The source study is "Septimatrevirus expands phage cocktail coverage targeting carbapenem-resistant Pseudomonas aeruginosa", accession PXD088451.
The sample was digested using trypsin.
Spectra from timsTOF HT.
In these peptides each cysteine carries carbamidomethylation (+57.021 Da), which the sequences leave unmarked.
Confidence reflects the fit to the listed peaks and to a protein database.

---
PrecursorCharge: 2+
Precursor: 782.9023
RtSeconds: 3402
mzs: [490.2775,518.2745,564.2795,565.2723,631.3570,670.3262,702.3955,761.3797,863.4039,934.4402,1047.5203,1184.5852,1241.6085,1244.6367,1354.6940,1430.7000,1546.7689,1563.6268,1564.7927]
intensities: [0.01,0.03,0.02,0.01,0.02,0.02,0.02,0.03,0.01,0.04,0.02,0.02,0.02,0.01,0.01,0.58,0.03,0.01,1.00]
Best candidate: [Gln->pyro-Glu]-QVIGHLANANPEYR (high)
Modified residues: cyclisation to pyroglutamate on the N-terminus
Elemental formula: C69H105N21O21
Calculated mass: 1563.7794 Da
Intensity explained: 64%
Bond coverage: 7 of 13
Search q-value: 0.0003
Precursor neutral mass: 1563.790 Da
Order not shown by the fragments: Q1-V2, N8-N10, P11-R14
Ions assigned:
a5 490.2775
b5 518.2745
y4 564.2795
b6 631.3570
b7 702.3955
y7 863.4039
y8 934.4402
y9 1047.5203
y10 1184.5852
y11 1241.6085
y12 1354.6940
p 1564.7927